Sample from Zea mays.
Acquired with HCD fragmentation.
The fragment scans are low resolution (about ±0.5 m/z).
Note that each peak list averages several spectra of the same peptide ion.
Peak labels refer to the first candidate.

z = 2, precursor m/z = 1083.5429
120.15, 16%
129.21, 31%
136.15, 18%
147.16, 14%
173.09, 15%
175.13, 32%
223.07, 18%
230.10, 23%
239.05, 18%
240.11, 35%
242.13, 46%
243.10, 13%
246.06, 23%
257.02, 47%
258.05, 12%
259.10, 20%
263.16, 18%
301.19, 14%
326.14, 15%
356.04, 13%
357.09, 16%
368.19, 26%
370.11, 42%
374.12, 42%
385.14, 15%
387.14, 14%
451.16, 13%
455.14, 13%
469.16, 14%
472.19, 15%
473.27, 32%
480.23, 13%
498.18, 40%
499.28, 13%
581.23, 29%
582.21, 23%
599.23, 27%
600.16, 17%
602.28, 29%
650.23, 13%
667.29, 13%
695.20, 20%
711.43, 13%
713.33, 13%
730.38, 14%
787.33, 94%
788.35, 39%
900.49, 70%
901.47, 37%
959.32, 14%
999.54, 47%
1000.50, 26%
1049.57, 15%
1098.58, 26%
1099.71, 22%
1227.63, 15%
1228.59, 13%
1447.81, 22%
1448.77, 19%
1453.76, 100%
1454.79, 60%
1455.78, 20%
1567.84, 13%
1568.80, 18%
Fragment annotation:
y1: 175.13
b2: 242.13
y2: 246.06
b3: 370.11
y4: 374.12
y5-H2O: 455.14
y5: 473.27
b4-H2O: 480.23
b4: 498.18
b4 13C: 499.28
b5-H2O: 581.23
b5: 599.23
y6: 602.28
b6-H2O: 695.20
b6: 713.33
y7: 730.38
y8: 787.33
y8 13C: 788.35
y9: 900.49
y9 13C: 901.47
y10: 999.54
y10 13C: 1000.50
y11: 1098.58
y11 13C: 1099.71
y12: 1227.63
y12 13C: 1228.59
y14: 1453.76
y14 13C: 1454.79
y15: 1567.84
Interpretation: (+42.01)-AQQQTNPEEVVLGQEVGAAR
Assignment confidence: very high, 99%
Modifications: acetylation on the N-terminus
Theoretical neutral mass: 2165.0713 Da
Explained intensity: 61%
Residues the ladder does not order: A1-Q2, P7-E8, G17-A18